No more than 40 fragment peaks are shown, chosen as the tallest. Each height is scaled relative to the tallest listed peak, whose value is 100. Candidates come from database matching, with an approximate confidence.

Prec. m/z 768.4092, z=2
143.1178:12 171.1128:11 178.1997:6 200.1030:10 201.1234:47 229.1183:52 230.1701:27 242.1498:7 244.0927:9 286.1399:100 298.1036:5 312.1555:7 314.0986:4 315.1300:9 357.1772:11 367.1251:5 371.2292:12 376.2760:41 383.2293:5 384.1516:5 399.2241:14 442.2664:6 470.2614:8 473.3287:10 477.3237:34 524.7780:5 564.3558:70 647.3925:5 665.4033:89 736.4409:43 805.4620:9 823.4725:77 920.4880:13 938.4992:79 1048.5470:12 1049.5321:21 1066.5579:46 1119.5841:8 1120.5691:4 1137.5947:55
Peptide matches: {"DLGLAQDSATSTK(tmt)": "high"}
Molecular formula: C61[13C]4H111N16[15N]O25 | Monoisotopic mass: 1534.8042 Da | Share of listed intensity explained: 94% | From protein: 3-hydroxyisobutyrate dehydrogenase, mitochondrial (Hibadh, Q99L13) | Protein's organism: Mus musculus | Observed mass: 1534.804 Da | Order taken from the database: D1-L2
Peak annotations: LG-CO internal 143.1178; LG internal 171.1128; AQ internal 200.1030; a2 201.1234; b2 229.1183; cleaved tag 230.1701; GLA internal 242.1498; QD internal 244.0927; b3 286.1399; AQD internal 315.1300; a4 371.2292; y1 376.2760; b4 399.2241; a5 442.2664; b5 470.2614; y2 477.3237; y8-H2O++ 524.7780; y3 564.3558; y4-H2O 647.3925; y4 665.4033; y5 736.4409; y6-H2O 805.4620; y6 823.4725; y7-H2O 920.4880; y7 938.4992; y8-H2O 1048.5470; y8-NH3 1049.5321; y8 1066.5579; y9-H2O 1119.5841; y9-NH3 1120.5691; y9 1137.5947

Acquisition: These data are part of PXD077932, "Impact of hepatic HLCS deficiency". Sample organism: Mus musculus. Conditions of this sample: run type: fraction series; material: liver; genotype: Hlcs floxed; time: 24 h fasted; tmt mix: eGFP-injected control and iCre-injected Hlcs liver knockout; fraction: 8. Protein digestion was performed with trypsin. Fragmentation by HCD; spectra measured on Orbitrap Fusion Lumos.